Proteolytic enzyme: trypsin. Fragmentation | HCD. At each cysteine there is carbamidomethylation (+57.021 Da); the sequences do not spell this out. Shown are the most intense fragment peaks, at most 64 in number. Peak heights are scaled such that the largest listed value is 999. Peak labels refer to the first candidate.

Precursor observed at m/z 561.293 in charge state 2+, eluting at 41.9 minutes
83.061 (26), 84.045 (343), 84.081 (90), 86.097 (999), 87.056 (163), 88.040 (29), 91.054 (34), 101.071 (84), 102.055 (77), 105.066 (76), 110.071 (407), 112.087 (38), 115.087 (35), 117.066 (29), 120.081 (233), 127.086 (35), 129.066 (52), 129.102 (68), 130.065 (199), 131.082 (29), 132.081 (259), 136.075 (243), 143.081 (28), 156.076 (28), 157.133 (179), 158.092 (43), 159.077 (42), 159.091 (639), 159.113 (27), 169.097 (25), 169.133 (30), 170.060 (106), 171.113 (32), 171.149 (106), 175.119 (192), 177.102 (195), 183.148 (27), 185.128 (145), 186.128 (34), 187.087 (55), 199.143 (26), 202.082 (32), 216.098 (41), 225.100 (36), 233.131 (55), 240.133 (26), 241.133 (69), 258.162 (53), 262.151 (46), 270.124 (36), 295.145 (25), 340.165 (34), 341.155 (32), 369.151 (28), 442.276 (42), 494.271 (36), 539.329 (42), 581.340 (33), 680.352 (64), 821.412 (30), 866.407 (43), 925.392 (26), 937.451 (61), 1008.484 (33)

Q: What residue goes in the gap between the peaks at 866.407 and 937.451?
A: It works out to 71.044, which fits alanine (A) (residue mass 71.037).

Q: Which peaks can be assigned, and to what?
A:
immonium E-H2O 84.045
immonium L/I 86.097
AG-CO internal 101.071
immonium E 102.055
immonium R-NH3 112.087
AA-CO internal 115.087
immonium F 120.081
AG internal 129.066
AA internal 143.081
a2 157.133
y1-NH3 158.092
immonium W 159.091
y1 175.119
b2 185.128
y4 494.271
y5 680.352
y7 866.407
y8 937.451
y9 1008.484

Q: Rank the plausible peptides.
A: LAAGEWFTAR
Assignment confidence: secure

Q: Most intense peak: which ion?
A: The signal at m/z 86.097 corresponds to immonium L/I, namely the immonium ion of leucine or isoleucine.

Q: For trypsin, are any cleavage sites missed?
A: No missed cleavages.

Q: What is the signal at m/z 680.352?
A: m/z 680.352 is due to y5, that is, the last 5 residues (WFTAR), charge 1+.

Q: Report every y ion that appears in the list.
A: y1, y4, y5, y7, y8 and y9.